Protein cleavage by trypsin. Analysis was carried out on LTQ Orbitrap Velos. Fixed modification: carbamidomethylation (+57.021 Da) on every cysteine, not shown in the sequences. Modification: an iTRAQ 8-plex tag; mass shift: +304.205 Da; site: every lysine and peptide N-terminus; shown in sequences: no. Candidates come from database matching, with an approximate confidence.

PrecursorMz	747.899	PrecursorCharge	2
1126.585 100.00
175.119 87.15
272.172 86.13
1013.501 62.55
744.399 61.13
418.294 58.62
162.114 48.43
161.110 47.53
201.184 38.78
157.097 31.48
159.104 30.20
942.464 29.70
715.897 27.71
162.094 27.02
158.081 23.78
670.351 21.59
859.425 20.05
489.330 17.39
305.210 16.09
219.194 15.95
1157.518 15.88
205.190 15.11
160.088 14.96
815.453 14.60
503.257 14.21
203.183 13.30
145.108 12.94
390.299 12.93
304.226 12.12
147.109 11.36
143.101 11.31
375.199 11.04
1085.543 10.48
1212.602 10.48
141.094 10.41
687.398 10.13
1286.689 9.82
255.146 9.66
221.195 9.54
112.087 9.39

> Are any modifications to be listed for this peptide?
Yes, it carries oxidation on M3.

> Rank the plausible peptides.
{"LAM(ox)DQIQAER": "firm"}

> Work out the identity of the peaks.
y1 at 175.119 | y9-CH4SO at 1013.501 | y6 at 744.399 | b1 at 418.294 | y8-CH4SO at 942.464 | precursor-CH4SO++ at 715.897 | y7 at 859.425 | b2 at 489.330 | intact tag at 305.210 | b5-CH4SO at 815.453 | y4 at 503.257 | a1 at 390.299 | y3 at 375.199 | b4-CH4SO at 687.398 | immonium R-NH3 at 112.087

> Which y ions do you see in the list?
y1, y3, y4, y6 and y7.